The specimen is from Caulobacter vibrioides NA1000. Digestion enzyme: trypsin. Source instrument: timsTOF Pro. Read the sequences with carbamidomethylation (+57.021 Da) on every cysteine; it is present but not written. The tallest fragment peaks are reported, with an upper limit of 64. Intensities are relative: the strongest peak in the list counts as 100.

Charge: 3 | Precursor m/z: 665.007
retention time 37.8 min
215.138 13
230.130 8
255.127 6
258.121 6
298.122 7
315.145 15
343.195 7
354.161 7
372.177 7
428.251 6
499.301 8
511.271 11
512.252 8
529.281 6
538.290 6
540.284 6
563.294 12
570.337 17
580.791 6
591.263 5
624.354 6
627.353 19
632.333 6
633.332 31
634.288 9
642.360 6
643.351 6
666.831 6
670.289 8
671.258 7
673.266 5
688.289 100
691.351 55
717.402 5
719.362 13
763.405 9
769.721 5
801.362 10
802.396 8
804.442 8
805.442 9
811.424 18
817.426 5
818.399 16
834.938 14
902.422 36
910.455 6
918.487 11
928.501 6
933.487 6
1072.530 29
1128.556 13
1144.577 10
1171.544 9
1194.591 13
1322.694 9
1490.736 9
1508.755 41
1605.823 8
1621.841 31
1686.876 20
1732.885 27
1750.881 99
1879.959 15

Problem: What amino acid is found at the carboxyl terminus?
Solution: Arginine [R].

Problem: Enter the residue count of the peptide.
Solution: Residue count: 17.

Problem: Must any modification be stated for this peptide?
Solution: Yes, as follows: oxidation on M15.

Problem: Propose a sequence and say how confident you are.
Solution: EIELADKFENLGAQM[+15.9949]IR [high]

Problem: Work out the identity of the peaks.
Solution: y4 at 563.29 | y6 at 691.35 | y7 at 804.44 | y8 at 918.49 | y10 at 1194.59 | y11 at 1322.69 | y12^2 at 719.36 | y13 at 1508.76 | y14 at 1621.84 | y14^2 at 811.42 | y15 at 1750.88 | b3 at 372.18 | y4-CH4SO at 499.30 | y5-CH4SO at 570.34 | y13-H2O at 1490.74 | y15-CH4SO at 1686.88 | y15-H2O at 1732.89 | b5-H2O at 538.29 | a2 at 215.14 | int. LADK at 428.25
Likely also present: WAGLTLPGDEDR/2 at m/z 665.32, with b3 at 315.15 | b5 at 529.28 | b6 at 642.36 | y6 at 688.29 | y8 at 902.42 | y10 at 1072.53